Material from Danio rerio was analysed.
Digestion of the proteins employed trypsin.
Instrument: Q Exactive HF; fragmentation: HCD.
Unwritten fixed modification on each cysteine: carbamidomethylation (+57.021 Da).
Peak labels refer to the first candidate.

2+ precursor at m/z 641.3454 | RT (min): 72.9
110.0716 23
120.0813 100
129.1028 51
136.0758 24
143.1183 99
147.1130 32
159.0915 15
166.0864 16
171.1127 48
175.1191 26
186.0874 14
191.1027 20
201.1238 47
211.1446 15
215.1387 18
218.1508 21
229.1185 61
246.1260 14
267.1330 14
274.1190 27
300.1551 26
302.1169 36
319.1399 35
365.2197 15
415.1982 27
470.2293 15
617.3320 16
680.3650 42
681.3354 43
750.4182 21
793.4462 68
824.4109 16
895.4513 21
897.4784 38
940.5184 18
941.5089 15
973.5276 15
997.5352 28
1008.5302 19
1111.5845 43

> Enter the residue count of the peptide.
The peptide is 12 residues long.

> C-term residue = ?
K, that is, lysine.

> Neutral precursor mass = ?
Computed: 1280.676 Da. Method: (m/z − 1.00728) × 2.

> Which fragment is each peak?
147.1130: y1, 218.1508: y2, 365.2197: y3, 680.3650: y6, 793.4462: y7, 940.5184: y8, 997.5352: y9, 1111.5845: y10, 171.1127: b2, 129.1028: y1-H2O, 201.1238: y2-NH3, 143.1183: a2, 229.1185: int DL, 319.1399: int NGF, 120.0813: imm F

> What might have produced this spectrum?
#1 AVNGFLSDLFAK - 99%